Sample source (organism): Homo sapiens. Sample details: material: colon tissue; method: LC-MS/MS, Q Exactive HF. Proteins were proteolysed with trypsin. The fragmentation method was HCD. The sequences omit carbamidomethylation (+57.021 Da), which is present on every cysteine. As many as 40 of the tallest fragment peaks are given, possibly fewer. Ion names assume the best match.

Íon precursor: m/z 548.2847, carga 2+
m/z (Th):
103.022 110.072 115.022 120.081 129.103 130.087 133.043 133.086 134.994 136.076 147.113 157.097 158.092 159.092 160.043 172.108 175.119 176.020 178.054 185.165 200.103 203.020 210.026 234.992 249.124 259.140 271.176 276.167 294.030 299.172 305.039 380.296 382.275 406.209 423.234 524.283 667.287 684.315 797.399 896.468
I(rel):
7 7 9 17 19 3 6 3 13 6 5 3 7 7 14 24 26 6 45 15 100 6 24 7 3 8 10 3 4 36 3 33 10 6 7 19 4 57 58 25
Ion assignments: 120.081 F immonium, 133.043 C(cam) immonium, 158.092 y1-NH3, 172.108 a2, 175.119 y1, 200.103 b2, 249.124 internal TF, 259.140 y2-NH3, 271.176 a3, 276.167 y2, 299.172 b3, 406.209 y3-NH3, 423.234 y3, 524.283 y4, 667.287 y5-NH3, 684.315 y5, 797.399 y6, 896.468 y7
Interpretation: [Carbamyl]-GVVLCTFTR
Assignment confidence: confident, 99%
Other candidates: none found
PTMs: carbamylation on the N-terminus
Molecular formula: C47H78N14O14S
Calculated mass: 1094.5543 Da
Precursor mass error: +0.5 ppm
Intensity explained: 62%
Bonds covered: 7 of 8
Source protein: Small ribosomal subunit protein uS12m (MRPS12, O15235)
Residues: 60-68
Organism: Homo sapiens
Observed mass: 1094.555 Da